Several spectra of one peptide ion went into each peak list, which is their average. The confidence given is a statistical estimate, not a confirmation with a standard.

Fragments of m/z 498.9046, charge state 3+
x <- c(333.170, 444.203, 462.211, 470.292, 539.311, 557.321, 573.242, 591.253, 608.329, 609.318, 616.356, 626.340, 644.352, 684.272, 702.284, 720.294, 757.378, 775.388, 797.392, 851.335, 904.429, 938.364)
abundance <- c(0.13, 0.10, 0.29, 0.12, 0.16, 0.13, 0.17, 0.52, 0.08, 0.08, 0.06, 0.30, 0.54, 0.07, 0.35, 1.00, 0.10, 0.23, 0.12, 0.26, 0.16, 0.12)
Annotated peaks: y3 = 333.170; y4-H2O = 444.203; y4 = 462.211; b4 = 470.292; b5-H2O = 539.311; b5 = 557.321; y5-H2O = 573.242; y5 = 591.253; a6 = 616.356; b6-H2O = 626.340; b6 = 644.352; y6-H2O = 702.284; y6 = 720.294; b7-H2O = 757.378; b7 = 775.388; y7 = 851.335; b8 = 904.429; y8 = 938.364
Peptide call: KEVLSSMEEEADK (high)
Modifications: none | Molecular formula: C61H103N15O26S | Calculated monoisotopic mass: 1493.6919 Da | Share of listed intensity explained: 93%

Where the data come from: Sample: Zea mays. These are CID spectra.